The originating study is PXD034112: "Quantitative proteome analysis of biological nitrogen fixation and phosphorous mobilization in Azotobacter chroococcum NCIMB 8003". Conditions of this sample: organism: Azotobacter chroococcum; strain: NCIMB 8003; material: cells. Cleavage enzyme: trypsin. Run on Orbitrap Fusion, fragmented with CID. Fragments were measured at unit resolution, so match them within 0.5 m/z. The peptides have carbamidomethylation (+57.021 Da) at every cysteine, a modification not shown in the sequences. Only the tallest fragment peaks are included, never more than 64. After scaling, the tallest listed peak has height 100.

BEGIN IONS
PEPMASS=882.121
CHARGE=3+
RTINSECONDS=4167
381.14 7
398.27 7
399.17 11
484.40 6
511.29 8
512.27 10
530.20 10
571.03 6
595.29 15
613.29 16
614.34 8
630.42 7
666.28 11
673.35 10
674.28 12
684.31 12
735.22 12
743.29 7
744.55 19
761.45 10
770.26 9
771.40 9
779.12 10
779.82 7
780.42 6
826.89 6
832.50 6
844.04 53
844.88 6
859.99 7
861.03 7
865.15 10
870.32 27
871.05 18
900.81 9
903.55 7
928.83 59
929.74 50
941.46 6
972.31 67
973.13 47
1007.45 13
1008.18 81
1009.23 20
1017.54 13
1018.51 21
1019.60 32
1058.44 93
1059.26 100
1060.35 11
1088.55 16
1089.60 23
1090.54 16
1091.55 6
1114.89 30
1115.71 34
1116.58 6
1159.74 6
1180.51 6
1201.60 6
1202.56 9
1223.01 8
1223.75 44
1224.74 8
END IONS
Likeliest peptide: QASEITASGIEAAANAAGQAAAQ(deam)AASGKK - 85%
Calculated monoisotopic mass: 2643.3100 Da; Backbone bonds with an ion: 13 of 28; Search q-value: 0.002; Observed mass: 2643.341 Da; Order not shown by the fragments: Q1-A2, S3-E4, E11-A16, G18-Q19, A22-K29
Fragment ions:
- y(8) 2+, 381.14
- b(4)-H2O, 398.27
- b(4)-NH3, 399.17
- b(5)-H2O, 511.29
- b(5)-NH3, 512.27
- b(6)-NH3, 613.29
- b(6)-NH3 iso1, 614.34
- b(6), 630.42
- b(7)-NH3, 684.31
- y(8), 761.45
- b(8)-NH3, 771.40
- b(17) 2+, 779.12
- y(9), 832.50
- y(19) 2+, 844.04
- y(20) 2+, 900.81
- y(10), 903.55
- y(21) 2+, 928.83
- b(10)-NH3, 941.46
- y(22) 2+, 972.31
- y(23) 2+, 1008.18
- y(24) 2+, 1058.44
- y(12), 1088.55
- y(25) 2+, 1114.89
- y(13), 1159.74
- a(13), 1201.60
- y(27) 2+, 1223.01